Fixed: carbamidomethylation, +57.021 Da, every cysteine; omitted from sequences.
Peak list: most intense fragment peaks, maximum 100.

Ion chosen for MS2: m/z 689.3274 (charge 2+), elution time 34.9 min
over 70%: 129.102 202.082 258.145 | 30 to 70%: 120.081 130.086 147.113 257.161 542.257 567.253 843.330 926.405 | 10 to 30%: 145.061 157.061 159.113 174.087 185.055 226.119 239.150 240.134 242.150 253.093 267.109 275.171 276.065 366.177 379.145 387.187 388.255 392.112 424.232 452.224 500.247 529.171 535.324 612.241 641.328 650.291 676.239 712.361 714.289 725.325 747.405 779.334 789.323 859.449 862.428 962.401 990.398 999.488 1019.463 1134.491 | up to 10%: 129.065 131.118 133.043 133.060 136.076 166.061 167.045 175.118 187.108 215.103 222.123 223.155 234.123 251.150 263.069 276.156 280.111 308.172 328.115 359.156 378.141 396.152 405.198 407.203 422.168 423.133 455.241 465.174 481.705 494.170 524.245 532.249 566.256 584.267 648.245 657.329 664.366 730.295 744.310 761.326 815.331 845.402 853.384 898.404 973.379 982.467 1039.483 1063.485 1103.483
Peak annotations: y1 +K = 147.113, y2 +Q = 275.171, y3 +L = 388.255, y4 +F = 535.324, y5 +E = 664.366, y8 +HDM(+15.99) = 1063.485, y8 2+ = 532.249, b2 +SN = 202.082, b4 +IH = 452.224, b5 +D = 567.253, b6 +M(+15.99) = 714.289, b7 +E = 843.330, b7 2+ = 422.168, b8 +F = 990.398, b9 +L = 1103.483, y1-H2O = 129.102, y1-NH3 = 130.086, y2-H2O = 257.161, y2-NH3 = 258.145, y6-CH4SO = 747.405, y7-CH4SO = 862.428, y8-CH4SO = 999.488, y8-CH4SO 2+ = 500.247, b2-NH3 = 185.055, b6-CH4SO = 650.291, b7-CH4SO = 779.334, b8-CH4SO = 926.405, b8-NH3 = 973.379, b9-CH4SO = 1039.483, a2 = 174.087, a4 = 424.232, a7 = 815.331, a8 = 962.401, parent-CH4SO 2+ = 657.329, int. IHD = 366.177, int. DM(+15.99)E = 392.112, int. HDM(+15.99)E = 529.171, imm(F) = 120.081
Best hit: SNIHDM(+15.99)EFLQK
Estimated probability: 99%
Chemical formula: C59H92N16O20S
Calculated mass: 1376.6395 Da
Precursor error: +0.6 ppm
Observed mass: 1376.640 Da
Order not shown by the fragments: S1-N2
Likely interfering peptide: GSVDCFAVHEEK/2 at m/z 689.31, with b2 = 145.061, y2 = 276.156, b4 = 359.156, y3 = 405.198, y4 = 542.257, y5 = 641.328, y6 = 712.361, y8 = 1019.463, y9 = 1134.491

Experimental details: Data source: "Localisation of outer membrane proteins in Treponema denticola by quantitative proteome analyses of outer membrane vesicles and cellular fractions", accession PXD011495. The sample comes from Treponema denticola ATCC 35405. Recorded for this sample: strain: ATCC 35405. The protease used was trypsin. Data were collected on Q Exactive.